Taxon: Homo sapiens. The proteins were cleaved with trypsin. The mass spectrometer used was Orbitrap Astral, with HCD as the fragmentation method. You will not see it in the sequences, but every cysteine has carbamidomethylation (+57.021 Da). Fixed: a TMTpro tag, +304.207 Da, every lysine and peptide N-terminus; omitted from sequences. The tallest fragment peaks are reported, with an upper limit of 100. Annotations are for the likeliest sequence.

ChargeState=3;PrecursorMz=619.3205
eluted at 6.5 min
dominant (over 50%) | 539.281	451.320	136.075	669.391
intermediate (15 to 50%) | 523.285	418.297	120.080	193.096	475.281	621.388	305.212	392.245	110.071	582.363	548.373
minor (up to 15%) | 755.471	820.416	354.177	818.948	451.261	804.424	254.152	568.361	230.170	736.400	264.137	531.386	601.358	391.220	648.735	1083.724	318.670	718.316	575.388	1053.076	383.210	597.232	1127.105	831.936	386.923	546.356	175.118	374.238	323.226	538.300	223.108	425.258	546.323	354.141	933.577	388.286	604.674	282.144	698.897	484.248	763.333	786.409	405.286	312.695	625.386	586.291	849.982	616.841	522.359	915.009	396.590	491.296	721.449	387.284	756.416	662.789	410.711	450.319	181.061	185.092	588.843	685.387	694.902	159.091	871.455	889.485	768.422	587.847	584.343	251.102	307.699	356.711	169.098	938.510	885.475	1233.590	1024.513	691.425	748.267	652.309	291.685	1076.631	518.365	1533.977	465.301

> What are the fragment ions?
y1 = 451.320; y2 = 582.363; y2^2 = 291.685; y3 = 669.391; y5 = 889.485; b1 = 392.245; b2 = 539.281; b5 = 820.416; b7 = 1024.513; y5-H2O = 871.455; b2-CH4SO = 475.281; b5-CH4SO = 756.416; internal PPS = 282.144; immonium F = 120.080; immonium Y = 136.075; intact tag = 305.212

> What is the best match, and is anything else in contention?
SM(+15.99)PPSFGYSMK (0.99)

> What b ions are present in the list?
b1, b2, b5 and b7.